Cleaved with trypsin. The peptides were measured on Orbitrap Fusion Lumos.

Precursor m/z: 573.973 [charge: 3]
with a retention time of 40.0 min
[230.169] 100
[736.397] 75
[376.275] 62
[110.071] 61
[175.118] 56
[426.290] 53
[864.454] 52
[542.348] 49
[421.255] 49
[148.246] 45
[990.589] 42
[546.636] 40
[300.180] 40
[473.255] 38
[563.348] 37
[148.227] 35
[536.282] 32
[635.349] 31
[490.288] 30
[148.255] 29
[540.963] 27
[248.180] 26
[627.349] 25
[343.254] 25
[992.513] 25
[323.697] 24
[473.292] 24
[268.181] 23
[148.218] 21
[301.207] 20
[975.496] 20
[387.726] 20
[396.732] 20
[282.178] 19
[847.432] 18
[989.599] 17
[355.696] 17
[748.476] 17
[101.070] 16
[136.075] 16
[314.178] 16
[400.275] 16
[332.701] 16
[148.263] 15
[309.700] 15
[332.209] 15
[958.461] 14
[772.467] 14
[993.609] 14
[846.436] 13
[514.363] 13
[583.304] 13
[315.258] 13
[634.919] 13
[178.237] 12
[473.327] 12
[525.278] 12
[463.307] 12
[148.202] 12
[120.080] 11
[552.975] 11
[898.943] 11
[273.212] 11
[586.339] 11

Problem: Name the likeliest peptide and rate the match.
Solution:
1. (+229.16)-LM(+15.99)HTQQTVDFVR, probability 99%

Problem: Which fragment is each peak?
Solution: y1 = 175.118, y3 = 421.255, y4 = 536.282, y5 = 635.349, y6 = 736.397, y7 = 864.454, y8 = 992.513, b1 = 343.254, b2 = 490.288, b3 = 627.349, b3(2+) = 314.178, y7-NH3 = 847.432, y8-NH3 = 975.496, b2-CH4SO = 426.290, b3-CH4SO = 563.348, b4-H2O(2+) = 355.696, a1 = 315.258, imm(Q) = 101.070, imm(H) = 110.071, imm(F) = 120.080, tag ion = 230.169

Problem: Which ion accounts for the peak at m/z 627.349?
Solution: m/z 627.349 represents b3, namely the first 3 residues (LMH), charge 1+.

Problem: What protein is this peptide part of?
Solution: Inositol oxygenase (MIOX, A0ABI7ZK32), residues 97 to 108.

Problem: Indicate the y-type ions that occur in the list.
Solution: y1, y3, y4, y5, y6, y7 and y8.

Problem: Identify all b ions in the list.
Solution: b1, b2 and b3.